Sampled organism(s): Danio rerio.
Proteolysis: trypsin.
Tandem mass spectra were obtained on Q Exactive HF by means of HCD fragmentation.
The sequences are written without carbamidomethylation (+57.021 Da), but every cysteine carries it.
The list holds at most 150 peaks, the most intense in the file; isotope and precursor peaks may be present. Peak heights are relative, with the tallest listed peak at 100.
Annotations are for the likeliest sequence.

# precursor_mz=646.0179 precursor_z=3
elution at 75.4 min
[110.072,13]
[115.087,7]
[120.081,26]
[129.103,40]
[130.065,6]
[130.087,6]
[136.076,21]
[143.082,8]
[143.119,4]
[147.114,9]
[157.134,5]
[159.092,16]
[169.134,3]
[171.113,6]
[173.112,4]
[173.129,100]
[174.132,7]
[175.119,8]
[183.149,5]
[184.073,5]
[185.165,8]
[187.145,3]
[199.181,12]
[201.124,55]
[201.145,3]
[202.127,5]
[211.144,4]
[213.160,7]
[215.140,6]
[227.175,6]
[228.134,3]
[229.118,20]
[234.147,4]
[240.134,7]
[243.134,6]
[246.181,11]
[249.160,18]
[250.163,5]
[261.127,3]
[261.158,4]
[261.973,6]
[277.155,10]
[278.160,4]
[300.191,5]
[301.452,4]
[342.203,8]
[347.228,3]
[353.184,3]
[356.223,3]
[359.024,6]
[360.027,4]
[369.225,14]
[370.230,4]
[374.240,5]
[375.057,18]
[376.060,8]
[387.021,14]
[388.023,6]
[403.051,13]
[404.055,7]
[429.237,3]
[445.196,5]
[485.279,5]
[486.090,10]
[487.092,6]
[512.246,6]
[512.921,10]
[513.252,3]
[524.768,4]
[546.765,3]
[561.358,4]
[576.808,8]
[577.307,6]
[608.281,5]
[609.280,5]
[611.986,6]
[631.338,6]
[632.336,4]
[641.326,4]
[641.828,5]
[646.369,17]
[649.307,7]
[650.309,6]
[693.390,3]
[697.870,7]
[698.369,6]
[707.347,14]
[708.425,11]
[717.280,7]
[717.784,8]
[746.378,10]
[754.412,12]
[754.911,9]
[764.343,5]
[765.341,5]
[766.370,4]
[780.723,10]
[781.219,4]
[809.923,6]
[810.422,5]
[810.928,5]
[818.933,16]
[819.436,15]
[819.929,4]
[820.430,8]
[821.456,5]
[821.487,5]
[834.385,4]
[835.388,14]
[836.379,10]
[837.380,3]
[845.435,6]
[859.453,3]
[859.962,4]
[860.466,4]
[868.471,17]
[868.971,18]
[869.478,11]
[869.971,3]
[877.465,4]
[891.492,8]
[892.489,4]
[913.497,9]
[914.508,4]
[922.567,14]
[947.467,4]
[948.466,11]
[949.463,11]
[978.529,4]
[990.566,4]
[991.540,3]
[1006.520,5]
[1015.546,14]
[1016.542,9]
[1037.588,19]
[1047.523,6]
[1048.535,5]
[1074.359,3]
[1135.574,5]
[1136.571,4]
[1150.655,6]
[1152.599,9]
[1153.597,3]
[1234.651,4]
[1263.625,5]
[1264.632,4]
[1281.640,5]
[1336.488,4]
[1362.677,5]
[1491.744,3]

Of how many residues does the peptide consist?
It contains 17 residues.

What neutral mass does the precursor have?
Neutral mass = 3 × (m/z − 1.00728) = 1935.032 Da.

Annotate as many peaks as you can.
246.18 y2 +KV, 374.24 y3 +Q, 631.34 y5 +EQ, 746.38 y6 +D, 845.44 y7 +V, 1015.55 y9 +GL, 1152.60 y10 +H, 576.81 y10^2+, 1281.64 y11 +E, 641.33 y11^2+, 697.87 y12^2+ +I, 754.41 y13^2+ +I, 818.93 y14^2+ +E, 868.47 y15^2+ +V, 201.12 b2 +SL, 300.19 b3 +V, 429.24 b4 +E, 978.53 b9, 485.28 y4-17, 1135.57 y10-17, 1263.63 y11-18, 809.92 y14-18^2+, 859.45 y15-18^2+, 859.96 y15-17^2+, 173.13 a2, 342.20 internal-LVE, 110.07 Imm-H, 174.13 a2 13C, 202.13 b2 13C, 577.31 y10^2+ 13C, 632.34 y5 13C, 641.83 y11^2+ 13C, 698.37 y12^2+ 13C, 754.91 y13^2+ 13C, 810.42 y14-18^2+ 13C, 810.93 y14-18^2+ 13C2, 819.44 y14^2+ 13C, 860.47 y15-17^2+ 13C, 868.97 y15^2+ 13C, 869.48 y15^2+ 13C2, 1016.54 y9 13C, 1136.57 y10-17 13C, 1153.60 y10 13C, 1264.63 y11-18 13C

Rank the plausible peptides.
* SLVEIIEHGLVDEQQKV (0.99)

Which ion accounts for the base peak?
The m/z 173.129 peak is a2, meaning the first 2 residues (SL), charge 1+, minus CO.

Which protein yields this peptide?
Splicing factor 3B subunit 1 (sf3b1, F1QQZ1), residues 696 to 712.